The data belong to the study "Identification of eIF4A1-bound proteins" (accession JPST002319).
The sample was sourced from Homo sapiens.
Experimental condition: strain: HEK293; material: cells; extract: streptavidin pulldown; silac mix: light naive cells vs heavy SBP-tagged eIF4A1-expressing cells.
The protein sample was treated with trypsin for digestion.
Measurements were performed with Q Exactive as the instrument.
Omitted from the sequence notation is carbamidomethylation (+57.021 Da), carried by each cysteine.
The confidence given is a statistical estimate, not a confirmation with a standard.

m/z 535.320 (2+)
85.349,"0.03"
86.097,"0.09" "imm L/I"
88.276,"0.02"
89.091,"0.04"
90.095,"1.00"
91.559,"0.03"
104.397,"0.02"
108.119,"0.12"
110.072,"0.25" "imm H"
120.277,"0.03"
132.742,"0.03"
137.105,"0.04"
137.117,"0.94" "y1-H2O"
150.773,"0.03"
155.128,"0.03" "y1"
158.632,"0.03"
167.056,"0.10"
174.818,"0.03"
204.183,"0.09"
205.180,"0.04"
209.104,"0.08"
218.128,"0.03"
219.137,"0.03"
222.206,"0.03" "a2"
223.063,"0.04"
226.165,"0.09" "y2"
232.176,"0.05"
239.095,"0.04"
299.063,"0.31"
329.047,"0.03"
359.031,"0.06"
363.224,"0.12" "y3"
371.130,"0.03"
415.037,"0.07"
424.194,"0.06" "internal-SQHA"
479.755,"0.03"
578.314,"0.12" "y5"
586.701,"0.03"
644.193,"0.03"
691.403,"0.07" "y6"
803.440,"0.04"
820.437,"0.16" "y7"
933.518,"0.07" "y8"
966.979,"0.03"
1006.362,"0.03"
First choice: K(+8)IEISQHAK(+8)
Confidence in the match: firm
Modifications: a heavy SILAC label on K1 and a heavy SILAC label on K9
Theoretical neutral mass: 1068.6262 Da
Share of listed intensity explained: 43%
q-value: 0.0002